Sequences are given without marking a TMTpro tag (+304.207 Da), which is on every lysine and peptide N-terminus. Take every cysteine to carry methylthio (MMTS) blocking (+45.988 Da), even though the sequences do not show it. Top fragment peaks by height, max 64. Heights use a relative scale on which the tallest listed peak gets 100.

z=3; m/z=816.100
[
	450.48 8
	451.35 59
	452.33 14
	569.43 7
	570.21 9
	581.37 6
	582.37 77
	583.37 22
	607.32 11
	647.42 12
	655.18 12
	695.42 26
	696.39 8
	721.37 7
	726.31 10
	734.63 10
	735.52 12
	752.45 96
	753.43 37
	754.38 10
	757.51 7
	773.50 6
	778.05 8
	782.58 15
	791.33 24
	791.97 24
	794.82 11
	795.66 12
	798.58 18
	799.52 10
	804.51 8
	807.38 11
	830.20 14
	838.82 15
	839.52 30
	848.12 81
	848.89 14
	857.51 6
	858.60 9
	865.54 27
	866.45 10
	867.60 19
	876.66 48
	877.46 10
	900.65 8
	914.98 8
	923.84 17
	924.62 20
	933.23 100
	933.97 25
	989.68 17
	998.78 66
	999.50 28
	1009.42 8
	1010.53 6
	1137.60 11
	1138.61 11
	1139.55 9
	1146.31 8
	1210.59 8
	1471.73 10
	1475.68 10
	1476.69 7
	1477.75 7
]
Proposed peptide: SSGAGGGSGSGGSGSGGLIGLMK, probable
Mods: only the fixed ones
Elemental formula: C88[13C]14H174N26[15N]4O36S
Calculated monoisotopic mass: 2445.2779 Da
Backbone bonds with an ion: 9 of 22
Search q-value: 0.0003
Protein's organism: Homo sapiens
Identified fragments:
[
	450.48 8 n/a
	451.35 59 y1
	452.33 14 y1 M+1
	569.43 7 n/a
	570.21 9 n/a
	581.37 6 n/a
	582.37 77 y2
	583.37 22 y2 M+1
	607.32 11 b4
	647.42 12 n/a
	655.18 12 n/a
	695.42 26 y3
	696.39 8 y3 M+1
	721.37 7 b6
	726.31 10 n/a
	734.63 10 n/a
	735.52 12 n/a
	752.45 96 y4
	753.43 37 y4 M+1
	754.38 10 n/a
	757.51 7 n/a
	773.50 6 n/a
	778.05 8 n/a
	782.58 15 b18-H2O++ or y15-H2O++
	791.33 24 b18++ or y15++
	791.97 24 n/a
	794.82 11 n/a
	795.66 12 n/a
	798.58 18 n/a
	799.52 10 n/a
	804.51 8 n/a
	807.38 11 n/a
	830.20 14 n/a
	838.82 15 n/a
	839.52 30 n/a
	848.12 81 b19++
	848.89 14 n/a
	857.51 6 n/a
	858.60 9 n/a
	865.54 27 y5
	866.45 10 y5 M+1
	867.60 19 b20-H2O++
	876.66 48 b20++
	877.46 10 n/a
	900.65 8 n/a
	914.98 8 n/a
	923.84 17 n/a
	924.62 20 n/a
	933.23 100 b21++
	933.97 25 n/a
	989.68 17 b22-H2O++
	998.78 66 b22++
	999.50 28 n/a
	1009.42 8 b10
	1010.53 6 b10 M+1
	1137.60 11 n/a
	1138.61 11 n/a
	1139.55 9 n/a
	1146.31 8 n/a
	1210.59 8 b13
	1471.73 10 n/a
	1475.68 10 n/a
	1476.69 7 n/a
	1477.75 7 n/a
]

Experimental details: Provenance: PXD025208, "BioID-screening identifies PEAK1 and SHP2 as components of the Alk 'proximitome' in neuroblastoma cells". The sample was sourced from Homo sapiens. Recorded for this sample: strain: neuroblastoma cell line expressing inducible ALK-BirA*; material: cells; extract: streptavidin pull-down of biotinylated proteins. Proteolysis was carried out with trypsin. Instrument: Orbitrap Fusion Lumos, CID. Fragment tolerance: 0.5 m/z.